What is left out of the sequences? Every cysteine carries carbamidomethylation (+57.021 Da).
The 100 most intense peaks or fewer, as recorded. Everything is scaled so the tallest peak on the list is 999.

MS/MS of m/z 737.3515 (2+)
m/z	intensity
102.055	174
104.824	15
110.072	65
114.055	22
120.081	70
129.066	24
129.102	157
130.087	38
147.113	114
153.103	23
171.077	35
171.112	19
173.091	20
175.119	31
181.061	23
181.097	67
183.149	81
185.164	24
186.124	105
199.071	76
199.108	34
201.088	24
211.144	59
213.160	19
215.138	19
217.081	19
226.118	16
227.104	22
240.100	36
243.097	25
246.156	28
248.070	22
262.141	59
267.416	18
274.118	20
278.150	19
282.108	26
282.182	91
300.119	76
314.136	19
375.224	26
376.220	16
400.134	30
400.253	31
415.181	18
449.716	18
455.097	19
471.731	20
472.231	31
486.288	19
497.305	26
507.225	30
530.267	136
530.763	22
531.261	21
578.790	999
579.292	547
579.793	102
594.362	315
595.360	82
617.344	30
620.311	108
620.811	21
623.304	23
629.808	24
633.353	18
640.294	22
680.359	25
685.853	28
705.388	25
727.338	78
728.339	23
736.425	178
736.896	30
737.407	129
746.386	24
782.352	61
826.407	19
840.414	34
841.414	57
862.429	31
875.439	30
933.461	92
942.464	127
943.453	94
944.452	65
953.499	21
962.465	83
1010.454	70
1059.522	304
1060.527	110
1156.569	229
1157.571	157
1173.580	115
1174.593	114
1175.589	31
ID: ESTPPSEELELDK
Est. probability: 0.99
Modifications: none
Theoretical neutral mass: 1472.6882 Da
Error: +0.1 ppm
Intensity explained: 55%
Bonds covered: 10 of 12
Protein: tRNA methyltransferase 10 homolog C (TRMT10C, Q7L0Y3)
Location: 53-65
Neutral mass: 1472.688 Da
Explained peaks:
* 102.055 = a1
* 129.102 = y1-H2O
* 130.087 = y1-NH3
* 147.113 = y1
* 171.112 = int TP-CO
* 181.097 = int TP-H2O
* 199.071 = b2-H2O
* 199.108 = int TP
* 217.081 = b2
* 262.141 = y2
* 300.119 = b3-H2O
* 314.136 = int PSE
* 375.224 = y3
* 415.181 = b4
* 530.267 = y9²⁺
* 530.763 = y9²⁺ M+1
* 531.261 = y9²⁺ M+2
* 578.790 = y10²⁺
* 579.292 = y10²⁺ M+1
* 579.793 = y10²⁺ M+2
* 617.344 = y5
* 620.311 = y11-H2O²⁺
* 620.811 = y11-H2O²⁺ M+1
* 746.386 = y6
* 875.439 = y7
* 962.465 = y8
* 1059.522 = y9
* 1060.527 = y9 M+1
* 1156.569 = y10
* 1157.571 = y10 M+1

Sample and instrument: Taxon: Homo sapiens. Recorded for this sample: run type: fraction series; strain: Hep3B; material: cells; health: hepatocellular carcinoma; method: Q Exactive, data-dependent LC-MS/MS; fraction: fraction 13. Fragmentation technique: HCD.